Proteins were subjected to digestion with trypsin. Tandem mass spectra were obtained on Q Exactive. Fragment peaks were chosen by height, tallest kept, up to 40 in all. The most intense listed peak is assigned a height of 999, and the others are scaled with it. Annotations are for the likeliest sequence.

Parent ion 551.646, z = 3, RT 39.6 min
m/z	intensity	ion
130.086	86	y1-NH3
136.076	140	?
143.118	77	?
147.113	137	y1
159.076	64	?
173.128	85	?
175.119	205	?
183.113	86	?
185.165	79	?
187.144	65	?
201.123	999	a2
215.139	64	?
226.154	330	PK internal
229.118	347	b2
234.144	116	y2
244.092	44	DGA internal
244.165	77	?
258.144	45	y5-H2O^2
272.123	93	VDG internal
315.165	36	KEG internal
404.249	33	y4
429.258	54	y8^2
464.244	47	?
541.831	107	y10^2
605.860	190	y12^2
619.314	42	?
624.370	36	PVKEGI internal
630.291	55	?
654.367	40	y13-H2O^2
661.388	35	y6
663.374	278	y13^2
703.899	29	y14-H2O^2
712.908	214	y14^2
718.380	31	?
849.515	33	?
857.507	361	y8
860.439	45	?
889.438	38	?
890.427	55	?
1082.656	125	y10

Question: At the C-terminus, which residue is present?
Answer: Lysine (K).

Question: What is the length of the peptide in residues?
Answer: 16 residues in total.

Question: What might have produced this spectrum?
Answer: DLVDGAPKPVKEGISK
Confidence in the match: confident

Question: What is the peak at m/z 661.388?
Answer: The identity of the m/z 661.388 peak is y6: the last 6 residues (KEGISK), charge 1+.

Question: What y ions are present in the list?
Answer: y1, y2, y4, y6, y8, y10, y12, y13 and y14.

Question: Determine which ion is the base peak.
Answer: m/z 201.123 is due to a2, that is, the first 2 residues (DL), charge 1+, minus CO.